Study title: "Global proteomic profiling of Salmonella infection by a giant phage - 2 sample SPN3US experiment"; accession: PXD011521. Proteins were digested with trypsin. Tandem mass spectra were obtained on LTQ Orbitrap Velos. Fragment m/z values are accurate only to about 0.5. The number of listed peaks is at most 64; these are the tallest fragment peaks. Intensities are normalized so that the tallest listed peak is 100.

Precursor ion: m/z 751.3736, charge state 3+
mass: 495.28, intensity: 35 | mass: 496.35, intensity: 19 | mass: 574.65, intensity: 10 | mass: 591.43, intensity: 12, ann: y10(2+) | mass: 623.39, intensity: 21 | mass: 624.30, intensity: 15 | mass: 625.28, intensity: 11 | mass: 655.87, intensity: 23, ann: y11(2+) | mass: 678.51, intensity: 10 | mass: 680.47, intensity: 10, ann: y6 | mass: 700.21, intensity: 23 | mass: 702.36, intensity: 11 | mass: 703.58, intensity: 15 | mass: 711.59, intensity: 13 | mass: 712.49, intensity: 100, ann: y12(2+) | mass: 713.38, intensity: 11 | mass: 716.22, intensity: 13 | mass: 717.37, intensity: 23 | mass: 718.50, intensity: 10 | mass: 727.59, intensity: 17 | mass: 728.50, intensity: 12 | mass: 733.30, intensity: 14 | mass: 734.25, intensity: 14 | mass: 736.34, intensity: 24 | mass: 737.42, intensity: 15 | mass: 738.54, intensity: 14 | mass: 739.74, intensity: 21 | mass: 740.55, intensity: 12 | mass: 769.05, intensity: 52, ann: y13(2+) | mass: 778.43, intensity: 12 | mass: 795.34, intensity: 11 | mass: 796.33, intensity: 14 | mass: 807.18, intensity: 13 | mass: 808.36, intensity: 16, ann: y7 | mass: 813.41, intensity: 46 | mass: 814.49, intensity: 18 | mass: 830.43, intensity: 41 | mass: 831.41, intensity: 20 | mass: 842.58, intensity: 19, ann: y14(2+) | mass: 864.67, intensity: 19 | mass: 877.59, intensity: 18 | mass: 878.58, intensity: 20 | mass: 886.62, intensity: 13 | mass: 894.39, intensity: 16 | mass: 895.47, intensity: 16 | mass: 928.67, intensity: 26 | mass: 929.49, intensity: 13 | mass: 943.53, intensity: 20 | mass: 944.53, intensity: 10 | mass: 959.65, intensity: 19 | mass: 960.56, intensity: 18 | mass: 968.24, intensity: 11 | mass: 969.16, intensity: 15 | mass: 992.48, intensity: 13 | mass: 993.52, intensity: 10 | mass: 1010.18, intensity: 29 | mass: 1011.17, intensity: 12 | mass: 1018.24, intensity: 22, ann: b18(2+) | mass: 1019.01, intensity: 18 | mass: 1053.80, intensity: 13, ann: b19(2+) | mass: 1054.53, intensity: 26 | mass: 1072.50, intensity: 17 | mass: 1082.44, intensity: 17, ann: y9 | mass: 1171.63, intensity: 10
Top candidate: INGNVAFILEVNC(cam)QTDFVAK (90%)
Modified residues: carbamidomethylation on C13
Monoisotopic mass: 2251.1307 Da
Intensity explained: 23%